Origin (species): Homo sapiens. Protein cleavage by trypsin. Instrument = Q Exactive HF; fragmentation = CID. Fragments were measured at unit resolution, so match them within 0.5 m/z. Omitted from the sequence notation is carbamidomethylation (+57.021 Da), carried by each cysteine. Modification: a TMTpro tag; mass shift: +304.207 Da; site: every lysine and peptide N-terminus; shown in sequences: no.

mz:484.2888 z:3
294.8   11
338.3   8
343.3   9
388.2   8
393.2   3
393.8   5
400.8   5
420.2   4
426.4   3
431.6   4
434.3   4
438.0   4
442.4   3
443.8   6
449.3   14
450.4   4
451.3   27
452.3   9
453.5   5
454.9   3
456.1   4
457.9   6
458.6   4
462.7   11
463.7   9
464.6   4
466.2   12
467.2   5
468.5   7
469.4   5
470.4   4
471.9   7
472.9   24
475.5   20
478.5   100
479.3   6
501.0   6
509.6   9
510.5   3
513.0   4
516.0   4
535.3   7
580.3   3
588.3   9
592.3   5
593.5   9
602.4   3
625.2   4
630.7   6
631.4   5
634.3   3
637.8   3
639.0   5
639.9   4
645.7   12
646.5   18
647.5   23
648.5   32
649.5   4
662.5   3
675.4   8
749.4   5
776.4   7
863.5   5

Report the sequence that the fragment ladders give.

For precursor m/z 484.2888 and charge 3+: neutral mass 1449.845 Da.

y ions: C-terminus first, starting mass water plus a proton (19.018):
y1 451.3: +432.3 = K(+304.21)
y2 588.3: +137.0 = H
y3 675.4: +87.1 = S
The gap from the last y ion to the whole peptide (MH+) is 775.5, which corresponds to residues left unassigned

b ladder (N-terminus first), start = proton (1.007):
b2 535.3: +534.3 = tentatively D + D, or E + T, or M + V, after taking off the terminal +304.21, order unknown
b3 648.5: +113.2 = L/I
b4 776.4: +127.9 = Q
b5 863.5: +87.1 = S
The gap from the last b ion to the whole peptide (MH+, less water) is 569.3, which corresponds to tentatively H + K(+304.21), order unknown

Reading, N- to C-terminus: {534.3}LQSHK (unresolved stretches are given as masses). Mass does not tell L from I, so L stands for either.

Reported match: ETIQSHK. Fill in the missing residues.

534.3 Da is (+304.21)-ET, whose residues add up to 534.297.
Peptide mass: 1449.844 Da (calculated).

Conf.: fairly confident, 95%
Annotation:
| m/z | ion |
|---|---|
| 294.8 | y2 2+ |
| 338.3 | y3 2+ |
| 451.3 | y1 |
| 452.3 | y1 13C |
| 478.5 | precursor-H2O 3+ |
| 509.6 | y6 2+ |
| 535.3 | b2 |
| 588.3 | y2 |
| 648.5 | b3 |
| 649.5 | b3 13C |
| 675.4 | y3 |
| 776.4 | b4 |
| 863.5 | b5 |